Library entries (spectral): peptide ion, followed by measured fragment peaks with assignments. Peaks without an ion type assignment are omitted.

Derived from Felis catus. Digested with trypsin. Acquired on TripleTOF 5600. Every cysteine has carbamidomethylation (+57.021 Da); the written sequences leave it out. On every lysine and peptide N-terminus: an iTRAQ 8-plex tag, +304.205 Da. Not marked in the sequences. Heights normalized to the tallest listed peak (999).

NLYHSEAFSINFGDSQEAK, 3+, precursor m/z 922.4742
110.073; 340 = immonium H
136.076; 92 = immonium Y
216.099; 47 = int. SQ
217.081; 60 = int. SE
225.099; 73 = int. HS
228.135; 43 = int. IN
234.125; 101 = int. NF-CO
262.120; 105 = int. NF
288.119; 98 = int. SEA
301.131; 44 = int. YH
315.165; 67 = int. SIN
354.141; 49 = int. HSE
419.254; 544 = b1
425.177; 42 = int. HSEA
451.318; 513 = y1
504.341; 305 = a2
522.353; 404 = y2
532.341; 575 = b2
633.387; 78 = y3-H2O
651.407; 123 = y3
667.414; 166 = a3
668.818; 95 = b9-NH3 2+
695.400; 999 = b3
762.428; 75 = y4-NH3
779.461; 51 = y4
790.912; 47 = b11 2+
804.464; 52 = a4
832.461; 241 = b4
866.492; 218 = y5
901.476; 144 = b5-H2O
919.495; 95 = b5
1020.541; 151 = y7-H2O
1030.526; 260 = b6-H2O
1038.526; 215 = y7
1048.535; 574 = b6
1101.572; 115 = b7-H2O
1119.574; 669 = b7
1185.601; 104 = y8
1238.653; 108 = a8
1266.646; 146 = b8
1299.657; 93 = y9
1335.661; 664 = b9-H2O
1353.679; 186 = b9
Confidence in the match: almost certain

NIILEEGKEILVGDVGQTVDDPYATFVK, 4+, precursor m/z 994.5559
136.075; 126 = immonium Y
173.128; 97 = int. TV-CO
186.087; 72 = int. GQ
201.123; 84 = int. TV
213.086; 81 = int. DP
233.129; 423 = int. PY-CO
261.124; 292 = int. PY
305.213; 178 = tag ion
332.160; 210 = int. PYA
419.251; 566 = b1
451.315; 999 = y1
504.336; 131 = a2
532.342; 538 = b2
550.386; 754 = y2
645.427; 452 = b3
697.464; 185 = y3
758.501; 173 = b4
798.502; 445 = y4
869.528; 272 = y5
887.557; 101 = b5
931.076; 225 = b11 2+
1016.590; 84 = b6
1032.605; 78 = y6
1066.621; 161 = b14 2+
1073.610; 83 = b7
1111.647; 51 = y7-H2O
1116.155; 69 = b15 2+
1129.646; 81 = y7
1144.692; 61 = b16 2+
1359.692; 113 = y9
1505.903; 104 = b8
1634.962; 395 = b9
1748.034; 397 = b10
1960.197; 361 = b12
2416.438; 77 = b17
2846.580; 84 = b21
Confidence in the match: almost certain